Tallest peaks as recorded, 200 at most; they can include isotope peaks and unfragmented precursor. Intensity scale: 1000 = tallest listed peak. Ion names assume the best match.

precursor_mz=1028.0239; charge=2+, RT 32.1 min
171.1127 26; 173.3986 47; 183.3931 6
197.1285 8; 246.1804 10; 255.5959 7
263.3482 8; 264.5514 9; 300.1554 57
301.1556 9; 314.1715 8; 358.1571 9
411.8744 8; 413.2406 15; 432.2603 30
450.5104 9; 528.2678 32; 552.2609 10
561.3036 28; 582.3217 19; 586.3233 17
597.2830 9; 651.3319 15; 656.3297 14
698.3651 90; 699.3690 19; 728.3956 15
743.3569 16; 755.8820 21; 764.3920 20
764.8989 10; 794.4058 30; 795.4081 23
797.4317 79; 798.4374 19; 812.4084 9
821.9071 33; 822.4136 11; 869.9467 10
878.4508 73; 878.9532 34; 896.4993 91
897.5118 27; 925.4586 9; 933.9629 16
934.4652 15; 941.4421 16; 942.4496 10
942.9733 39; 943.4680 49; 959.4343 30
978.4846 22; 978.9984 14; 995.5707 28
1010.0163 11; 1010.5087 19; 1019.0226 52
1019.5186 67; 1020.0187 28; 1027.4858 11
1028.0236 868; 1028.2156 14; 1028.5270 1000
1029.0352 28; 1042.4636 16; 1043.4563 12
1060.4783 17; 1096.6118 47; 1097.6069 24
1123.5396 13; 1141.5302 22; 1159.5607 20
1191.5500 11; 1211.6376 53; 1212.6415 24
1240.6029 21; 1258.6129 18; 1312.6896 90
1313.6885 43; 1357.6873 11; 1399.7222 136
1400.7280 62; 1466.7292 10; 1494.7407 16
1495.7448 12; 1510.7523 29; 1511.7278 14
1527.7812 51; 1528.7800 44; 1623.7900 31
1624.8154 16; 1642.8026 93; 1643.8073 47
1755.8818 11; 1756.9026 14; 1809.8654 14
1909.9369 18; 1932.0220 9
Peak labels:
171.1127 b2+
246.1804 y2+
300.1554 b3+
301.1556 b3+ 13C
314.1715 internal AEL
413.2406 b4+
432.2603 y3+
528.2678 b5+
552.2609 internal VHEW
561.3036 y4+
656.3297 b6+
698.3651 y5+
699.3690 y5+ 13C
743.3569 b7+
755.8820 y13-NH3++
764.3920 y13++
764.8989 y13++ 13C
797.4317 y6+
798.4374 y6+ 13C
812.4084 b15++
821.9071 y14++
822.4136 y14++ 13C
869.9467 y15-NH3++
878.4508 y15++
878.9532 y15++ 13C
896.4993 y7+
933.9629 y16-H2O++
934.4652 y16-H2O++ 13C
942.9733 y16++
943.4680 y16++ 13C
959.4343 b9+
978.4846 y17++
995.5707 y8+
1019.0226 p-H2O++
1019.5186 p-H2O++ 13C
1020.0187 p-H2O++ 13C2
1028.0236 p++
1028.5270 p++ 13C
1029.0352 p++ 13C2
1042.4636 b10-H2O+
1060.4783 b10+
1096.6118 y9+
1097.6069 y9+ 13C
1141.5302 b11-H2O+
1159.5607 b11+
1211.6376 y10+
1212.6415 y10+ 13C
1240.6029 b12-H2O+
1258.6129 b12+
1312.6896 y11+
1313.6885 y11+ 13C
1357.6873 b13+
1399.7222 y12+
1400.7280 y12+ 13C
1494.7407 b14+
1495.7448 b14+ 13C
1510.7523 y13-NH3+
1527.7812 y13+
1528.7800 y13+ 13C
1623.7900 b15+
1624.8154 y14-H2O+
1642.8026 y14+
1643.8073 y14+ 13C
1755.8818 y15+
1809.8654 b16+
Peptide matches:
1) VAELDQSTDTVVVHEWVK	99%
Formula: C91H143N23O31; Calculated mass: 2054.0320 Da; Precursor mass error: +0.6 ppm; Explained intensity: 89%; Bond coverage: 16 of 17; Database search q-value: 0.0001; Taxon: Ferrimicrobium acidiphilum; Neutral mass: 2054.033 Da

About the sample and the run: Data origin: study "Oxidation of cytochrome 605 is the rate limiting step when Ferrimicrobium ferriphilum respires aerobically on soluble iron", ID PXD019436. Origin (species): Ferrimicrobium acidiphilum DSM 19497. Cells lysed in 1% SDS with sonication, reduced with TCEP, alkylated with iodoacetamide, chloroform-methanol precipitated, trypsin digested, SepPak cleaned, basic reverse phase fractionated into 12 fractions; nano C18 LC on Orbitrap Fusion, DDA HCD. Conditions of this sample: run type: fraction series; strain: DSM 19497; material: cells; fraction: basic reverse phase fraction 08. The protease used was trypsin. MS2 spectra: HCD, acquired on Orbitrap Fusion.